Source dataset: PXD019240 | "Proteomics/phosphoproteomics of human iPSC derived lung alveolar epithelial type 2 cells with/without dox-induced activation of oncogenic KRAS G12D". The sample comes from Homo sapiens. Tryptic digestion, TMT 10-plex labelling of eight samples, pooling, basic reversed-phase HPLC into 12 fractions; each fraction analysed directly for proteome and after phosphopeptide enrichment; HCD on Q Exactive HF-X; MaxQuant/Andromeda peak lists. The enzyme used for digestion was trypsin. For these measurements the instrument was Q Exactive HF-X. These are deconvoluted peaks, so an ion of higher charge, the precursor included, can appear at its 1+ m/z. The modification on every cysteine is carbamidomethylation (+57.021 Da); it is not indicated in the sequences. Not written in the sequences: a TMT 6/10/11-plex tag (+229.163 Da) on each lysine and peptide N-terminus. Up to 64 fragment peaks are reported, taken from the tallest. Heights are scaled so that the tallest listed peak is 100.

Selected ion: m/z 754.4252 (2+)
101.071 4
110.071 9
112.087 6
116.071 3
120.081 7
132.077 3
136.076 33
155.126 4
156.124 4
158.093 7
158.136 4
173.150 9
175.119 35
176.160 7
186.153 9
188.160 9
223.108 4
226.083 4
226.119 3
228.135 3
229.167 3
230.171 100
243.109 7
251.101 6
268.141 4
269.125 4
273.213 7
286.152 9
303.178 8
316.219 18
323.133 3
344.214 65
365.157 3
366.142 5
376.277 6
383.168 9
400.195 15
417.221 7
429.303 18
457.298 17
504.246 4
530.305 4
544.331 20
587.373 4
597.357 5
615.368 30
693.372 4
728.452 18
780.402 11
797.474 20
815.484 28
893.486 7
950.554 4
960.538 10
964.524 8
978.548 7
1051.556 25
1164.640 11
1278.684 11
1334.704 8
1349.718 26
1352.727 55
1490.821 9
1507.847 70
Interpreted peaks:
- 175.119: y1
- 303.178: y2
- 417.221: y3
- 530.305: y4
- 693.372: y5
- 780.402: y6
- 893.486: y7
- 964.524: y8
- 1051.556: y9
- 1164.640: y10
- 344.214: b1
- 457.298: b2
- 544.331: b3
- 615.368: b4
- 728.452: b5
- 815.484: b6
- 978.548: b7
- 158.093: y1-NH3
- 286.152: y2-NH3
- 400.195: y3-NH3
- 597.357: b4-H2O
- 797.474: b6-H2O
- 960.538: b7-H2O
- 316.219: a1
- 429.303: a2
- 587.373: a4
- 950.554: a7
- 1507.847: prec
- 223.108: int(SY-CO)
- 228.135: int(IN)
- 243.109: int(NQ)
- 251.101: int(SY)
- 101.071: Q immonium
- 112.087: R-NH3 immonium
- 136.076: Y immonium
- 230.171: cleaved tag
Assignment: NISAISYINQR
Estimated confidence: secure
Mods: only the fixed ones | Elemental formula: C63[13C]4H111N18[15N]O20 | Protein match: RNA polymerase-associated protein RTF1 homolog (RTF1, Q92541) | Residues: 556-566 | Observed mass: 1506.836 Da